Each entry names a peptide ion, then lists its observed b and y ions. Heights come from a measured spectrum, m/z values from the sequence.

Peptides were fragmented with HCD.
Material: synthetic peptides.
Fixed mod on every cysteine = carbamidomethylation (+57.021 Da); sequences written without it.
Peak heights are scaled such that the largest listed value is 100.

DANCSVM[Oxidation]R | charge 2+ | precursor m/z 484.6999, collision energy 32
1. 175.119;77 "y1"
2. 187.071;65 "b2"
3. 322.154;28 "y2"
4. 421.223;28 "y3"
5. 508.255;100 "y4"
6. 668.285;66 "y5"
7. 782.328;81 "y6"

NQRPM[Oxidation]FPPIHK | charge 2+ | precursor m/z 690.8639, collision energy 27
1. 147.113;15 "y1"
2. 284.172;71 "y2"
3. 395.687;2 "b6++"
4. 399.210;15 "b3"
5. 444.213;10 "b7++"
6. 492.740;12 "b8++"
7. 494.309;6 "y4"
8. 549.282;8 "b9++"
9. 569.813;4 "y9++"
10. 591.361;24 "y5"
11. 617.811;98 "b10++"
12. 633.842;3 "y10++"
13. 643.298;4 "b5"
14. 738.430;4 "y6"
15. 790.366;24 "b6"
16. 885.465;2 "y7"
17. 887.419;3 "b7"
18. 982.518;12 "y8"
19. 1097.556;100 "b9"
20. 1234.615;7 "b10"

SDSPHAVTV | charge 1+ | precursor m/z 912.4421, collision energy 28
1. 290.098;3 "b3"
2. 524.210;33 "b5"
3. 526.298;9 "y5"
4. 595.247;89 "b6"
5. 623.351;18 "y6"
6. 694.315;100 "b7"
7. 710.383;9 "y7"
8. 795.363;27 "b8"